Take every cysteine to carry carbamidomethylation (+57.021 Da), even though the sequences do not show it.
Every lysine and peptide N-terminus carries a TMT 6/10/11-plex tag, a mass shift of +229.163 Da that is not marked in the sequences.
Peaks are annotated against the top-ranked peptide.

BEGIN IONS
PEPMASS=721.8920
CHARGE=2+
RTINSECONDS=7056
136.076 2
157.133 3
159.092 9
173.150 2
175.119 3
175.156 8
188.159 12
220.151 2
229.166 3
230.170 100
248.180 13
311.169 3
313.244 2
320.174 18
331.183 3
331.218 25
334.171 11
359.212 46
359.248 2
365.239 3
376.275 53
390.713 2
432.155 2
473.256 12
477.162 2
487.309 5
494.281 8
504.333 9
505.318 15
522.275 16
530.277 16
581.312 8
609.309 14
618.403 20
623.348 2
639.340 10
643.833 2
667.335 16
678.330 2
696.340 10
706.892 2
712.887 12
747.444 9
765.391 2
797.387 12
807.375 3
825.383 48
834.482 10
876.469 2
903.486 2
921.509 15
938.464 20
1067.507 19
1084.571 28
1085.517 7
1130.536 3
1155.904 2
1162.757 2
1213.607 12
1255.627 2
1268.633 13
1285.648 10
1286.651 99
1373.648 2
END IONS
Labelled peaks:
m/z 136.08: imm(Y)
m/z 230.17: cleaved tag
m/z 331.22: a1
m/z 359.21: b1
m/z 359.25: y1-NH3
m/z 376.28: y1
m/z 487.31: y2-H2O
m/z 494.28: a2
m/z 505.32: y2
m/z 522.28: b2
m/z 581.31: a3
m/z 609.31: b3
m/z 618.40: y3
m/z 678.33: b4-H2O
m/z 696.34: b4
m/z 712.89: parent-H2O^2
m/z 747.44: y4
m/z 797.39: a5
m/z 807.38: b5-H2O
m/z 825.38: b5
m/z 834.48: y5
m/z 921.51: y6
m/z 938.46: b6
m/z 1067.51: b7
m/z 1084.57: y7
Call: EYSSELEK (confidence 99%)
Mods: only the fixed ones | Elemental formula: C58[13C]8H105N11[15N]2O22 | Bond coverage: 7 of 7 | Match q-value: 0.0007 | Organism: Homo sapiens | Specificity: one end was not made by the enzyme | Order taken from the database: none

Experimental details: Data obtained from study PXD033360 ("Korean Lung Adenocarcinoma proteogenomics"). Sample from Homo sapiens. Experimental condition: material: lung tissue; clinical group: never-smoker lung adenocarcinoma without EGFR or ALK alteration; extract: tryptic peptides, high-pH reversed-phase fraction, global proteome; fraction: 18. The protein sample was treated with trypsin for digestion. Fragment spectra were generated by HCD and measured on Q Exactive.